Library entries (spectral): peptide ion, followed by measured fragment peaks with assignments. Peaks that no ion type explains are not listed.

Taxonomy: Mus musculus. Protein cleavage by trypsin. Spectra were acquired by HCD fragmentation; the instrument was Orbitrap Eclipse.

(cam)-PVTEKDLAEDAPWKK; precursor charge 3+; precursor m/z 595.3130
127.086/100 "a1"
129.101/52 "y1-H2O"
130.085/13 "y1-NH3"
147.112/21 "y1"
201.122/11 "VT internal"
226.154/53 "a2"
254.149/19 "b2"
275.207/14 "y2"
284.138/15 "PW internal"
412.232/12 "PWK internal"
466.229/7 "b4-H2O"
474.217/8 "TEKD internal"
558.337/26 "y4"
578.279/6 "b10++"
629.373/21 "y5"
650.846/9 "y11++"
651.347/12 "y11++ M+1"
744.401/16 "y6"
765.890/30 "y13++"
815.422/16 "y14++"
815.922/21 "y14++ M+1"
873.440/21 "y7"
944.477/21 "y8"
1172.590/10 "y10"
Match probability: 0.85